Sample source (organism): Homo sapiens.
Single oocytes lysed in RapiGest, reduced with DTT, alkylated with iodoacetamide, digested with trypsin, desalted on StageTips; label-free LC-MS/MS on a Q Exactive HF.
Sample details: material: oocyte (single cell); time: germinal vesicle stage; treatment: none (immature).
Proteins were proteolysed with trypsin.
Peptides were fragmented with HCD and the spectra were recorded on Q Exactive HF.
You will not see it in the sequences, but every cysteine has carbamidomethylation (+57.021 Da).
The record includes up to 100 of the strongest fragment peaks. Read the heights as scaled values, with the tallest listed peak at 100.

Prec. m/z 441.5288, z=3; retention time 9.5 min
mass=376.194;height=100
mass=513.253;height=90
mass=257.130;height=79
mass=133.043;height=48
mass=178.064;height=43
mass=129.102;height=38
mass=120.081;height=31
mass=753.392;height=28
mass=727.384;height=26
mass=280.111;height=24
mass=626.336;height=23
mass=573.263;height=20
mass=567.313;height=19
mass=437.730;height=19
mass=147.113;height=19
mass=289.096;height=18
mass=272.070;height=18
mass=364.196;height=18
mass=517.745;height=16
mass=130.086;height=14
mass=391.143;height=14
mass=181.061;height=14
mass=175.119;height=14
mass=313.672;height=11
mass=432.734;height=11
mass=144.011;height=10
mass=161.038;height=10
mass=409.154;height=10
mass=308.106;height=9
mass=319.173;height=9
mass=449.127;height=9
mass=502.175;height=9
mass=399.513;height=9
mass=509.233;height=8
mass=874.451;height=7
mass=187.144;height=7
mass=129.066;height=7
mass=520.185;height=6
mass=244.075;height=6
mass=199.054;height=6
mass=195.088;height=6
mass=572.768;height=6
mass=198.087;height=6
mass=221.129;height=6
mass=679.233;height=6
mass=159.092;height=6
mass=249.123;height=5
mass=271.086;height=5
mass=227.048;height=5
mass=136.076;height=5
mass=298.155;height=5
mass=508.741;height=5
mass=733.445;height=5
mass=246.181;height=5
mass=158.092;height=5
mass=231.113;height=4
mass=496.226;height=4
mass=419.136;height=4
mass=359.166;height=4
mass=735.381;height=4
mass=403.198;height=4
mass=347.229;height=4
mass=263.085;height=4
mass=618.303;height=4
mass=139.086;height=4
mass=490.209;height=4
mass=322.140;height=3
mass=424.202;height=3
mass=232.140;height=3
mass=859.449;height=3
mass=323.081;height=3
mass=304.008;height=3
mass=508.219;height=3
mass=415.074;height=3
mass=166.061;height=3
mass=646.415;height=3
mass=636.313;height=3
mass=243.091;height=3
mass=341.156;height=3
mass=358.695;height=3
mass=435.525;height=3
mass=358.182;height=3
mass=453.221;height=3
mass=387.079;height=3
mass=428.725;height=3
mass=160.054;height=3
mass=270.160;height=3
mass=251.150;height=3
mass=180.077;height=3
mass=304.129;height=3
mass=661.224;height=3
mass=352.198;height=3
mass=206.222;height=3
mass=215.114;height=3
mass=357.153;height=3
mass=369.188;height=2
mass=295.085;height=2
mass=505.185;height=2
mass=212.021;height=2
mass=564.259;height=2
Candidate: CQCFTIHGSGR (prob. 0.99)
Modified residues: only the fixed ones
Formula: C53H83N19O17S2
Error: -0.8 ppm
Matched intensity: 64%
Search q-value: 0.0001
From protein: Inactive protein-arginine deiminase type-6 (PADI6, Q6TGC4)
Protein positions: 45-55
Protein's organism: Homo sapiens
Measured neutral mass: 1321.565 Da
Fragment ions: immonium F (120.081), a1 (133.043), y1-NH3 (158.092), y1 (175.119), internal-HG (195.088), y2-NH3 (215.114), internal-FT-CO (221.129), internal-FT-H2O (231.113), y2 (232.140), internal-FT (249.123), internal-IH (251.150), y5++ (257.130), b2-H2O (271.086), b2-NH3 (272.070), internal-CF-CO (280.111), b2 (289.096), internal-CF (308.106), y6++ (313.672), y3 (319.173), internal-TIH (352.198), y4-H2O (358.182), y4-NH3 (359.166), y7++ (364.196), y4 (376.194), internal-CFT-H2O (391.143), internal-CFT (409.154), y8-H2O++ (428.725), prec-H2O+++ (435.525), y8++ (437.730), b3 (449.127), y5-NH3 (496.226), y9-H2O++ (508.741), y9-NH3++ (509.233), y5 (513.253), y9++ (517.745), y10-H2O++ (572.768), y10-NH3++ (573.263), y6 (626.336), b5-H2O (679.233), y7 (727.384), y8 (874.451)
Likely interfering peptide: KWGYTVK (2+), giving y1 (147.113), y2 (246.181), y3 (347.229), y5 (567.313), b5 (636.313), b6 (735.381), y6 (753.392)